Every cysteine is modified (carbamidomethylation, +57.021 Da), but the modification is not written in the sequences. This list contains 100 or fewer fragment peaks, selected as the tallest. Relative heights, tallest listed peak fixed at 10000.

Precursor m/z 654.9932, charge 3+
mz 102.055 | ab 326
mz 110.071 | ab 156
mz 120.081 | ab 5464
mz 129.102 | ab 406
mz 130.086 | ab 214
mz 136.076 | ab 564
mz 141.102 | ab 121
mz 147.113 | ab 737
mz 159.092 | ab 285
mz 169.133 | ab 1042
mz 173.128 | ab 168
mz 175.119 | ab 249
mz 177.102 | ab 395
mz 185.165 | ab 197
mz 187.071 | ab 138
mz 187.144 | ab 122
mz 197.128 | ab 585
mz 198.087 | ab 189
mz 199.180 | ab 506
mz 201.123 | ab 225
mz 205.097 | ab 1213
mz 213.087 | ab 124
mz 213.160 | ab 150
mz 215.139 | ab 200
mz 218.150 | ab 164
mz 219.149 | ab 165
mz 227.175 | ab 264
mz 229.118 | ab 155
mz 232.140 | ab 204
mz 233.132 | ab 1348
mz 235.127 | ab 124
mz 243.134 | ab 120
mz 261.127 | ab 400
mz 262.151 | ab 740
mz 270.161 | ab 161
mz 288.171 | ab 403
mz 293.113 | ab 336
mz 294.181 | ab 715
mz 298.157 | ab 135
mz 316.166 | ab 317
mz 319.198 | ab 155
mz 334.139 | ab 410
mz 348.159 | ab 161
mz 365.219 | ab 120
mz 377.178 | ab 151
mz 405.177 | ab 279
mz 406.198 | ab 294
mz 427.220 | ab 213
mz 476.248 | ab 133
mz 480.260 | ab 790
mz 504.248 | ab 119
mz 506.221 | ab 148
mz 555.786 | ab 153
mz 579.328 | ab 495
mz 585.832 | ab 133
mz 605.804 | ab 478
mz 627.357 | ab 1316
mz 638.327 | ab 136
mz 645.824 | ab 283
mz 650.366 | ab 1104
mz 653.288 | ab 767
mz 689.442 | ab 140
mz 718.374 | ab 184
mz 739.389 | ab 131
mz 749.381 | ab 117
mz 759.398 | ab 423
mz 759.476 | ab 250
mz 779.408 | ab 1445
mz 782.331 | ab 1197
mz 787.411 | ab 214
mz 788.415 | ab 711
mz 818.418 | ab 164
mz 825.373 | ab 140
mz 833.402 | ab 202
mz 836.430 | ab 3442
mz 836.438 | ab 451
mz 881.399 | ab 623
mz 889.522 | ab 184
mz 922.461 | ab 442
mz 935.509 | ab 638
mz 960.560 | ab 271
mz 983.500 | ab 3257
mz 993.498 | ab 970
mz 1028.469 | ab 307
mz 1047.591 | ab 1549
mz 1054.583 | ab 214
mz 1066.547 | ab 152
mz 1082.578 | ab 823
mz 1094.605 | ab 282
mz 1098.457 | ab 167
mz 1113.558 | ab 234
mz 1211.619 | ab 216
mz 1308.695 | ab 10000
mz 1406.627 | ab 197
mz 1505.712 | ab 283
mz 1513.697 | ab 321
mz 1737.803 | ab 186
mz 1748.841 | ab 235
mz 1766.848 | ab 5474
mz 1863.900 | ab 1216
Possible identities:
  VPPRPPGYAFVEFEDSR (confidence 99%)
Precursor mass error: -2.9 ppm
Bonds covered: 12 of 16
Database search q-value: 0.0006
Peak assignments: 102.055 immonium E, 120.081 immonium F, 136.076 immonium Y, 169.133 a2, 175.119 y1, 197.128 b2, 262.151 y2, 294.181 b3, 377.178 y3, 506.221 y4, 627.357 b6-NH3, 653.288 y5, 782.331 y6, 881.399 y7, 935.509 b9, 1028.469 y8, 1054.583 a10, 1082.578 b10, 1513.697 y13, 1748.841 y15-H2O, 1766.848 y15, 1863.900 y16

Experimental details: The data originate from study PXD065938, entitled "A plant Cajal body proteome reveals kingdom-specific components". Species: Nicotiana benthamiana. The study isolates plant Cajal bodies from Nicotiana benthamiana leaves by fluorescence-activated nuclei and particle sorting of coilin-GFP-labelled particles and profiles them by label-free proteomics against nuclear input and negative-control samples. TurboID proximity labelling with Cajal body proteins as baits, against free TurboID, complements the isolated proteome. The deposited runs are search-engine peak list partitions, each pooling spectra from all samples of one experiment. Recorded for this sample: material: leaf nuclear fractions and isolated Cajal bodies; extract: fluorescence-activated sorted nuclei and particles, crosslink reversed; method: label-free, Orbitrap Exploris 480, top20 HCD; pooled peak list. Peptides were produced with trypsin as the protease. Fragments with a clear isotope pattern were recalculated as singly charged ions.